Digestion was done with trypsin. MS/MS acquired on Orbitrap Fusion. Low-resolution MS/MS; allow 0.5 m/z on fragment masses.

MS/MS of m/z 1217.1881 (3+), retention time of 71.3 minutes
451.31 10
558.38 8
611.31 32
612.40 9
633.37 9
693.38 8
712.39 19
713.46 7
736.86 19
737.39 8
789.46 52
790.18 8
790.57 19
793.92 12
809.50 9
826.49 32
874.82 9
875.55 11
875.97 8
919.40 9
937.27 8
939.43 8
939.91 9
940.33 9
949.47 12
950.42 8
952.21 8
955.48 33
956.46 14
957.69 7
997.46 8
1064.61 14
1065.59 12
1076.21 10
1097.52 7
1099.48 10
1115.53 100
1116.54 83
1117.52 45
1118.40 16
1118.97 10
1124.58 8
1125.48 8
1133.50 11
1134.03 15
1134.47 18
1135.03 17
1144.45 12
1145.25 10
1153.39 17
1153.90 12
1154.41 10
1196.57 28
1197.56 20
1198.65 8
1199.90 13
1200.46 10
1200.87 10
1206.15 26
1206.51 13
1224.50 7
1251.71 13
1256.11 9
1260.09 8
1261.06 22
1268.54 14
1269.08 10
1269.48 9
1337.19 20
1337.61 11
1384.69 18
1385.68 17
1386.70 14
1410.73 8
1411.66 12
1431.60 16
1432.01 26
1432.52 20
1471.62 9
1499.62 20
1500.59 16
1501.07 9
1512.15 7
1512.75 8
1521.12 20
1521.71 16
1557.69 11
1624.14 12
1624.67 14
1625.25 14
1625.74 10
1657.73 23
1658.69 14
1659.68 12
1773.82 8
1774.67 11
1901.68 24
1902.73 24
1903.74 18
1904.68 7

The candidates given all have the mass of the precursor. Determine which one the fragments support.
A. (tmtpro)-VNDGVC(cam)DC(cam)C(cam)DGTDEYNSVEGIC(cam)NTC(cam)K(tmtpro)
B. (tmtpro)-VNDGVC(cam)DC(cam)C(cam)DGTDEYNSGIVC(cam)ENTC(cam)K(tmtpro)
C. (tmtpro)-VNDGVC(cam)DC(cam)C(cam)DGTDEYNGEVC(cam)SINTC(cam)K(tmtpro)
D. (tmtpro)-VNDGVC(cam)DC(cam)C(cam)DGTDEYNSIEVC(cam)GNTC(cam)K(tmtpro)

B = (tmtpro)-VNDGVC(cam)DC(cam)C(cam)DGTDEYNSGIVC(cam)ENTC(cam)K(tmtpro).

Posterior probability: 0.99
Assignments: 451.31 y1 | 558.38 y6²⁺ | 611.31 y2 | 612.40 y2 13C | 633.37 b3 | 712.39 y3 | 713.46 y3 13C | 789.46 b5 | 826.49 y4 | 939.91 y13²⁺ | 949.47 b6 | 950.42 b6 13C | 955.48 y5 | 956.46 y5 13C | 1064.61 b7 | 1065.59 b7 13C | 1076.21 y16²⁺ | 1097.52 y6-H2O | 1115.53 y6 | 1116.54 y6 13C | 1133.50 y17²⁺ or b17²⁺ | 1196.57 y7-H2O or a8 | 1206.51 b8-H2O | 1224.50 b8 | 1384.69 y9 | 1385.68 y9 13C | 1499.62 b10 | 1500.59 b10 13C | 1624.14 y25²⁺ | 1657.73 b12 | 1658.69 b12 13C | 1901.68 b14 | 1902.73 b14 13C